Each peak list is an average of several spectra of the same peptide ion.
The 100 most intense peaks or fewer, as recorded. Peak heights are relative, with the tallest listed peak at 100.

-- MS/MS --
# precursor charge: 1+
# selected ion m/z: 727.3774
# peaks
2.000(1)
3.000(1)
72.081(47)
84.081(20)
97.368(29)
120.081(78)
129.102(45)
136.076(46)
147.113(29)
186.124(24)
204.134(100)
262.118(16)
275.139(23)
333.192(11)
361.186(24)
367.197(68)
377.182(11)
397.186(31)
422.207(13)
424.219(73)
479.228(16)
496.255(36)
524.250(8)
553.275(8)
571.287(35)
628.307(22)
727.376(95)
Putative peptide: VGFGYGK (very high)
Modified residues: none; Calculated mass: 726.3701 Da; Share of listed intensity explained: 85%; Protein match: Small ribosomal subunit protein uS5 (rpsE, P0A7W1); Position in protein: 46-52
Fragment assignments: 147.11 -> y1, 204.13 -> y2, 367.20 -> y3, 424.22 -> y4, 571.29 -> y5, 628.31 -> y6, 361.19 -> b4, 524.25 -> b5, 186.12 -> y2-H2O, 129.10 -> a2, 333.19 -> a4, 496.26 -> a5, 727.38 -> precursor, 262.12 -> GFG internal, 72.08 -> imm V, 84.08 -> imm K-NH3, 120.08 -> imm F, 136.08 -> imm Y

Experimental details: Derived from Escherichia coli. Fragment ions were generated by HCD.